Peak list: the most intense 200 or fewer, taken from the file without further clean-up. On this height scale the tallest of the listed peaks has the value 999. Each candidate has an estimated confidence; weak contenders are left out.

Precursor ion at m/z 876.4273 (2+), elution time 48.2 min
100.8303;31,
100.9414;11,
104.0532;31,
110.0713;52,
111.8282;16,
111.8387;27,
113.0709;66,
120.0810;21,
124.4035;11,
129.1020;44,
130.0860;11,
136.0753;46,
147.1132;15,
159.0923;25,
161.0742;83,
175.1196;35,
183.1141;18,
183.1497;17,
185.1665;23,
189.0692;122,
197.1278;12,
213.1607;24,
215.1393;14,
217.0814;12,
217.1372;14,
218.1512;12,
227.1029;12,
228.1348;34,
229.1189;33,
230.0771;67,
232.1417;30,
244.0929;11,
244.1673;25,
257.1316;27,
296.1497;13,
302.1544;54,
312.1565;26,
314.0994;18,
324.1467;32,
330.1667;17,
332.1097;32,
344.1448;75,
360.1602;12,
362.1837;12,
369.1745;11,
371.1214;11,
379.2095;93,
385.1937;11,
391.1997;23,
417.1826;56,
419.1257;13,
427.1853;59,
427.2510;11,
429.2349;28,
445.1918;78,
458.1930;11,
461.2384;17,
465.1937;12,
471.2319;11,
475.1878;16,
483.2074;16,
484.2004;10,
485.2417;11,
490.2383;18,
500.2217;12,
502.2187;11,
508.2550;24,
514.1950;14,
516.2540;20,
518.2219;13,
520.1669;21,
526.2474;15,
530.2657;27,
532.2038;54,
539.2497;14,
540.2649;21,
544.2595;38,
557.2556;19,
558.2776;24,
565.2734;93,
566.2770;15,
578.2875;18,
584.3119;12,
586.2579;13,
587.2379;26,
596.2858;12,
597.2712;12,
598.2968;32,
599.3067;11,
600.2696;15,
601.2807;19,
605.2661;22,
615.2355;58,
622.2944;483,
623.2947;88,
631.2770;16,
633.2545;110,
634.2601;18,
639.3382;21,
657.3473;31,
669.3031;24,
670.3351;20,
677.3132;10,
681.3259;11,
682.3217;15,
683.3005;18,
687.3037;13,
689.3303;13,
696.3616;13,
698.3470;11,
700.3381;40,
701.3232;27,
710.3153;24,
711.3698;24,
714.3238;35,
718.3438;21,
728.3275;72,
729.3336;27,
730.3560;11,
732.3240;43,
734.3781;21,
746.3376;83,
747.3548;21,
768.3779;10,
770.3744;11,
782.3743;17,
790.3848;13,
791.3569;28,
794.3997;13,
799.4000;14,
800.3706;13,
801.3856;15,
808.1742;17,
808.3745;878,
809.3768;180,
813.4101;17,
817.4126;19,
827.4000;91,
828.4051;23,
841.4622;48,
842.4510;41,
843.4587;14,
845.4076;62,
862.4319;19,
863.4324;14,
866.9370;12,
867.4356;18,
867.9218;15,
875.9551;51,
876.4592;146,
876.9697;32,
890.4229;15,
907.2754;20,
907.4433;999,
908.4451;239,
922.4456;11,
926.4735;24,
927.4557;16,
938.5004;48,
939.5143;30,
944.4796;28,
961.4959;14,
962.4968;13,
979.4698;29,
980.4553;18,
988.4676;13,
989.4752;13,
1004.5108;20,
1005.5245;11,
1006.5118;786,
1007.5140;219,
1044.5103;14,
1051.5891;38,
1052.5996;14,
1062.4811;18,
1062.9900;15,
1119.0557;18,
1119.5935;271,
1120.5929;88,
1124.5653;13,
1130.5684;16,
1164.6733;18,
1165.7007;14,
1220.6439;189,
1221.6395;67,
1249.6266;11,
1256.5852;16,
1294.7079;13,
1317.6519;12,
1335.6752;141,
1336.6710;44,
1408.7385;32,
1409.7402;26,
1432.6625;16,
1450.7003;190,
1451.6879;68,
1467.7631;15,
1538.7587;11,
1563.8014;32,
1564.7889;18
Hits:
1) GMLDDTLVVWGGEFGR (0.99)
PTMs: none | Elemental formula: C78H118N20O24S | Mass error: +3.0 ppm | Bond coverage: 14 of 15 | Organism: Cellulophaga lytica | Observed mass: 1750.840 Da | Order taken from the database: G1-M2
Peak annotations:
m/z 104.0532: Imm-M
m/z 120.0810: Imm-F
m/z 159.0923: Imm-W
m/z 161.0742: a2
m/z 175.1196: y1
m/z 185.1665: int LV-CO
m/z 189.0692: b2
m/z 197.1278: int TL-H2O
m/z 213.1607: int LV
m/z 215.1393: int TL
m/z 217.0814: int DT
m/z 229.1189: int LD
m/z 232.1417: y2
m/z 244.0929: int GGE
m/z 302.1544: b3
m/z 312.1565: int DTL-H2O
m/z 314.0994: int DDT-H2O
m/z 330.1667: int DTL
m/z 332.1097: int DDT
m/z 344.1448: int LDD
m/z 360.1602: int MLD
m/z 362.1837: y3-NH3
m/z 379.2095: y3
m/z 417.1826: b4
m/z 429.2349: int DTLV
m/z 445.1918: int LDDT
m/z 475.1878: int MLDD
m/z 490.2383: y4-H2O
m/z 508.2550: y4
m/z 514.1950: b5-H2O
m/z 532.2038: b5
m/z 565.2734: y5
m/z 566.2770: y5 M+1
m/z 605.2661: y6-NH3
m/z 622.2944: y6
m/z 623.2947: y6 M+1
m/z 633.2545: b6
m/z 634.2601: b6 M+1
m/z 718.3438: a7
m/z 728.3275: b7-H2O
m/z 729.3336: b7-H2O M+1
m/z 746.3376: b7
m/z 791.3569: y7-NH3
m/z 808.3745: y7
m/z 809.3768: y7 M+1
m/z 817.4126: a8
m/z 827.4000: b8-H2O
m/z 828.4051: b8-H2O M+1
m/z 845.4076: b8
m/z 867.9218: precursor-NH3^2
m/z 890.4229: y8-NH3
m/z 907.4433: y8
m/z 908.4451: y8 M+1
m/z 926.4735: b9-H2O
m/z 944.4796: b9
m/z 989.4752: y9-NH3
m/z 1006.5118: y9
m/z 1007.5140: y9 M+1
m/z 1119.5935: y10
m/z 1120.5929: y10 M+1
m/z 1130.5684: b10
m/z 1220.6439: y11
m/z 1221.6395: y11 M+1
m/z 1317.6519: y12-H2O
m/z 1335.6752: y12
m/z 1336.6710: y12 M+1
m/z 1450.7003: y13
m/z 1563.8014: y14

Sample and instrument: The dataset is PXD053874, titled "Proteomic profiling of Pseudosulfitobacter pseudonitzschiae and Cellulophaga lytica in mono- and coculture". Species in the dataset: Cellulophaga lytica and Pseudosulfitobacter pseudonitzschiae. Conditions of this sample: material: cells from agar colonies; medium: RMAR agar (1.2% agar). The protease here was trypsin. The instrument was Orbitrap Exploris 480, and the fragmentation method was HCD.